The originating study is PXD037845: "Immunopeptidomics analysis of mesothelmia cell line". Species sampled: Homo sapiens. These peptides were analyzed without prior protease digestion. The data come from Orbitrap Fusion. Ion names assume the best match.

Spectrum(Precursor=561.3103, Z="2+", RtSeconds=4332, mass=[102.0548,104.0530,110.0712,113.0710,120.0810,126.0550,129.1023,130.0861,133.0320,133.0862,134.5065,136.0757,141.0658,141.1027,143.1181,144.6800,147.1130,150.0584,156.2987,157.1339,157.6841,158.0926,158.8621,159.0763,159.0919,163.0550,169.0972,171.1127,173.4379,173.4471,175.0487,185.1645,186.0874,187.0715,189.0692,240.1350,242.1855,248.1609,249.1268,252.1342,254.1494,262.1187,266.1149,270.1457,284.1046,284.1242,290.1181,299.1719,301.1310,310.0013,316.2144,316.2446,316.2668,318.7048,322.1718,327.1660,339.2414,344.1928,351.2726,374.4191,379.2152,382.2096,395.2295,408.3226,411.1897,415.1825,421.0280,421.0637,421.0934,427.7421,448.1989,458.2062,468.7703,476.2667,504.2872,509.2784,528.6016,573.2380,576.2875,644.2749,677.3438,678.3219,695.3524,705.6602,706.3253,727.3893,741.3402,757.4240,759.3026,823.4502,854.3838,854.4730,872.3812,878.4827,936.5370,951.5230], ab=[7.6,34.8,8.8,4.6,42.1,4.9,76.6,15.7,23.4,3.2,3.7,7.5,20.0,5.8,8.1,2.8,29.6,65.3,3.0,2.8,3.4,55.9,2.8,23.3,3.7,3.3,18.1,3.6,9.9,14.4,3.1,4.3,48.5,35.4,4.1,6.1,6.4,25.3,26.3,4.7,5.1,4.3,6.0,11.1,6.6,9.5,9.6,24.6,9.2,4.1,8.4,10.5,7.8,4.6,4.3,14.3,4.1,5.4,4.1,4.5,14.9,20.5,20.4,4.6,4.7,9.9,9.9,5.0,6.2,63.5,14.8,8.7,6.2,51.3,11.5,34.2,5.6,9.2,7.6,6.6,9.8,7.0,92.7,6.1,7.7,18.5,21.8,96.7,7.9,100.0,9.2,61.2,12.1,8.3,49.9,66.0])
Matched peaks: 147.11 -> y1 +K | 248.16 -> y2 +T | 395.23 -> y3 +F | 695.35 -> y5 +WN | 823.45 -> y6 +K | 936.54 -> y7 +I | 468.77 -> y7(2+) | 504.29 -> y8(2+) +A | 186.09 -> b2 +NA | 299.17 -> b3 +I | 727.39 -> b6 +KWN | 129.10 -> y1-18 | 130.09 -> y1-17 | 677.34 -> y5-18 | 678.32 -> y5-17 | 158.09 -> a2 | 448.20 -> internal WNF | 120.08 -> imm(F) | 159.09 -> imm(W)
Peptide call: NAIKWNFTK (99%)
Mods: none | Chemical formula: C53H80N14O13 | Precursor error: +2.8 ppm | Cleavages seen: 7 of 8 | From protein: Phospholipid hydroperoxide glutathione peroxidase GPX4 (GPX4, P36969) | Location: 159-167 | Protein's organism: Homo sapiens | Precursor neutral mass: 1120.606 Da | Residues the ladder does not order: W5-N6